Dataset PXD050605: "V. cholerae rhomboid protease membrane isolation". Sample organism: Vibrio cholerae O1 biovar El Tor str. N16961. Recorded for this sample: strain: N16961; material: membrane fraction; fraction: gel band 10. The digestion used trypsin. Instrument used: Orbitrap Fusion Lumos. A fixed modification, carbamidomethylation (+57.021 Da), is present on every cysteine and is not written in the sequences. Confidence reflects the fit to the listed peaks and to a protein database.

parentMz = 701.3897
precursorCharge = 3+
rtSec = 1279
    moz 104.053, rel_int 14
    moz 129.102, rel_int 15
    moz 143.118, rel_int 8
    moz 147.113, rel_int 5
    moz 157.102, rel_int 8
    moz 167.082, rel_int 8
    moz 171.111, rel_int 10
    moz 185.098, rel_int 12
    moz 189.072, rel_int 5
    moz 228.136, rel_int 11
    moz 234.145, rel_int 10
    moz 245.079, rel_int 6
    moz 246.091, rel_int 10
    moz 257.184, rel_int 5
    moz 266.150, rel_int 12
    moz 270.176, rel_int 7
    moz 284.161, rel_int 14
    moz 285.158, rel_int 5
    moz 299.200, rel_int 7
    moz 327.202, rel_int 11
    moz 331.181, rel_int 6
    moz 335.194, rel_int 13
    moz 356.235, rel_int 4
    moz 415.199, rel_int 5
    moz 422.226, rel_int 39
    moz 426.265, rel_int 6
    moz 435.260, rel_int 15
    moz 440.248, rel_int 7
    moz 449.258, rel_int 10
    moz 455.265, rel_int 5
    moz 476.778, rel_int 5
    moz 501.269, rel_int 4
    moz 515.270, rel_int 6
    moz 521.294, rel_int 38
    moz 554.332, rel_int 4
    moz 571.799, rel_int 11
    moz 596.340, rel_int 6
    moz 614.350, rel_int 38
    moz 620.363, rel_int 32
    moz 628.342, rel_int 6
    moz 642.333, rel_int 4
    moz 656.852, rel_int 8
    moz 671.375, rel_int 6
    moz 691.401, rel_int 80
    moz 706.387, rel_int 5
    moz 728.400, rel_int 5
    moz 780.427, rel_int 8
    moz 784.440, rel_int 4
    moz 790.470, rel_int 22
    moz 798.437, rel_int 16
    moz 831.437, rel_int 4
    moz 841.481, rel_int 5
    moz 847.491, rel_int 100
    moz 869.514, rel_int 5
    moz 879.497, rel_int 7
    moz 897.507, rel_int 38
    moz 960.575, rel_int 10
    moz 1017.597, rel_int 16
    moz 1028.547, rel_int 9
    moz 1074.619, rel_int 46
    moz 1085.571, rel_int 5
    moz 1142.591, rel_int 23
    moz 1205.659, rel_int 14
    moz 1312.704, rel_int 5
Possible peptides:
* KKDELPSVMGGLGVAVVSTSK (confident, 99%)
Chemical formula: C91H160N24O30S
Calculated mass: 2101.1453 Da
Precursor error: +0.9 ppm
Intensity explained: 83%
Cleavages seen: 17 of 20
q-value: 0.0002
From protein: Small ribosomal subunit protein uS8 (rpsH, Q9KNZ8)
Taxon: Vibrio cholerae
Ions assigned: 147.113: y1, 234.145: y2, 335.194: y3, 422.226: y4, 521.294: y5, 620.363: y6, 691.401: y7, 790.470: y8, 847.491: y9, 960.575: y10, 1017.597: y11, 1074.619: y12, 1205.659: y13, 129.102: b2²⁺, 501.269: b4, 614.350: b5, 798.437: b7, 897.507: b8, 449.258: b8²⁺, 1028.547: b9, 1085.571: b10, 1142.591: b11, 571.799: b11²⁺, 628.342: b12²⁺, 1312.704: b13, 656.852: b13²⁺, 706.387: b14²⁺, 596.340: b5-H2O, 780.427: b7-H2O, 879.497: b8-H2O, 440.248: b8-H2O²⁺, 869.514: a8, 228.136: int(GGL), 245.079: int(DE), 246.091: int(MGG), 266.150: int(PSV-H2O), 284.161: int(PSV), 285.158: int(GGLG), 327.202: int(GLGV), 415.199: int(PSVM), 104.053: imm M